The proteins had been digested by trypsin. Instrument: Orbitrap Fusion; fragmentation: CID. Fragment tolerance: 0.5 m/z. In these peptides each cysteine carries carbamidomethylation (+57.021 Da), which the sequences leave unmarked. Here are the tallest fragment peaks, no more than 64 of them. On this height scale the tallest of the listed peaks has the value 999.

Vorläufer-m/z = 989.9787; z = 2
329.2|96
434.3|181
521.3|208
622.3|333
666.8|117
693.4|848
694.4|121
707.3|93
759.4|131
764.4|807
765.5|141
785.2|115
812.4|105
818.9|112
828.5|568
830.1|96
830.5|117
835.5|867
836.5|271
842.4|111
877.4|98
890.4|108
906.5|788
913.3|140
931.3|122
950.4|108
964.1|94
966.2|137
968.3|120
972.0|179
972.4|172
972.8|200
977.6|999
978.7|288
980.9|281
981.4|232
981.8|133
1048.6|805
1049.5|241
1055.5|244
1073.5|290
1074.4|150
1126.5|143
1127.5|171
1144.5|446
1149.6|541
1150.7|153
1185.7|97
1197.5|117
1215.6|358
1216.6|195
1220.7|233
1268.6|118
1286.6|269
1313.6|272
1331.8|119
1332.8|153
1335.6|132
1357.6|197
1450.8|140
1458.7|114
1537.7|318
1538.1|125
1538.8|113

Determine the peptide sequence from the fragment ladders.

Precursor neutral mass is 1977.943 Da (m/z 989.9787, charge state 2+).

y series (read from the C-terminus; start 19.018, water plus a proton):
y? 434.3: +415.3 = a gap of unknown composition
y? 521.3: +87.0 = S
y? 622.3: +101.0 = T
y? 693.4: +71.1 = A
y? 764.4: +71.0 = A
y? 835.5: +71.1 = A
y? 906.5: +71.0 = A
y? 977.6: +71.1 = A
y? 1048.6: +71.0 = A
y? 1149.6: +101.0 = T
y? 1220.7: +71.1 = A
y? 1335.6: +114.9 = D
y? 1450.8: +115.2 = D
y? 1537.7: +86.9 = S
How far from the last y ion to MH+? 441.3 = a gap of unknown composition

b ladder, starting at 1.007 for a proton, read from the N-terminus:
b? 759.4: +758.4 = a gap of unknown composition
b? 931.3: +171.9 = perhaps A + T, or D + G (order unknown)
b? 1073.5: +142.2 = possibly A + A
b? 1144.5: +71.0 = A
b? 1215.6: +71.1 = A
b? 1286.6: +71.0 = A
b? 1357.6: +71.0 = A
b? 1458.7: +101.1 = T

Putting the steps together: [gap 441.3]SDDATAAAAAATS[gap 415.3]. This is not a full sequence.

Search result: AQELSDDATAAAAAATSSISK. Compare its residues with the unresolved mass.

- AQEL: calculated 441.222, observed 441.3
- SISK: calculated 415.243, observed 415.3
The whole peptide comes to 1977.949 Da, against 1977.943 measured.

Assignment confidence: 0.99
Interpreted peaks: b3 or y3-H2O = 329.2, y4 = 434.3, y5 = 521.3, y6 = 622.3, y7 = 693.4, y7 isotope = 694.4, b7 = 759.4, y8 = 764.4, y8 isotope = 765.5, b8-H2O = 812.4, y9 = 835.5, y9 isotope = 836.5, y19++ = 890.4, y10 = 906.5, b9-H2O = 913.3, b9 = 931.3, y11 = 977.6, y11 isotope = 978.7, p-H2O++ = 980.9, y12 = 1048.6, y12 isotope = 1049.5, b11-H2O = 1055.5, b11 = 1073.5, b11 isotope = 1074.4, b12-H2O = 1126.5, b12-NH3 = 1127.5, b12 = 1144.5, y13 = 1149.6, y13 isotope = 1150.7, b13-H2O = 1197.5, b13 = 1215.6, b13 isotope = 1216.6, y14 = 1220.7, b14-H2O = 1268.6, b14 = 1286.6, y15 = 1335.6, b15 = 1357.6, y16 = 1450.8, b16 = 1458.7, y17 = 1537.7